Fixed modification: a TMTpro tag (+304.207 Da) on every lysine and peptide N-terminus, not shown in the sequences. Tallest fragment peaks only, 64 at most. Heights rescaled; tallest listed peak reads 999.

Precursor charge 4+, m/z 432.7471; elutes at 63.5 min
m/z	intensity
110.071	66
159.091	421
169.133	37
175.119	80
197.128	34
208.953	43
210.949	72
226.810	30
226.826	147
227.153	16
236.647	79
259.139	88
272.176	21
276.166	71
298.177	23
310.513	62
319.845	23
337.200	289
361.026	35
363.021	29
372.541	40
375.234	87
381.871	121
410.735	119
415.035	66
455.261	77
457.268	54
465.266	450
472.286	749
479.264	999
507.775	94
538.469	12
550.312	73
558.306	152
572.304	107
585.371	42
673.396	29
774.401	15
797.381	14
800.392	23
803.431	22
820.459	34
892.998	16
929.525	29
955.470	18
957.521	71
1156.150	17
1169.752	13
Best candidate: RPDFHWIPVTR
Confidence in the match: 0.99
Modified residues: only the fixed ones; Elemental formula: C75[13C]7H123N21[15N]2O18; Backbone bonds with an ion: 8 of 10; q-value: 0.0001; Order not fixed by the main ion series: R1-D3
Ion assignments: 479.264 is b5 2+, 472.286 is y4, 159.091 is imm(W), 337.200 is b3 2+, 381.871 is b6 3+, 410.735 is b4 2+, 572.304 is b6 2+, 259.139 is y2-NH3, 375.234 is y3, 175.119 is y1, 236.647 is y4 2+, 455.261 is y4-NH3, 276.166 is y2, 957.521 is b5, 110.071 is imm(H), 585.371 is y5, 169.133 is internal PV-CO, 820.459 is b4, 197.128 is internal PV, 929.525 is a5, 673.396 is b3, 319.845 is b5 3+, 298.177 is internal PVT, 803.431 is b4-NH3

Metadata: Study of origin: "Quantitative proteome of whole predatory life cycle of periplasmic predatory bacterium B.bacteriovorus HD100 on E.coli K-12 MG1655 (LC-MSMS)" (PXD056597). The sample comes from Bdellovibrio bacteriovorus HD100. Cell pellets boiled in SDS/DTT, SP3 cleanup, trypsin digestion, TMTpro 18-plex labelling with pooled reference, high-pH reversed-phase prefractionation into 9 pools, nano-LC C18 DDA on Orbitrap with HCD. Conditions of this sample: strain: HD100 and K-12 MG1655; material: cell pellet; genotype: wild type; medium: Ca/HEPES buffer. The protein sample was treated with trypsin for digestion. Note that the instrument was Orbitrap Fusion Lumos.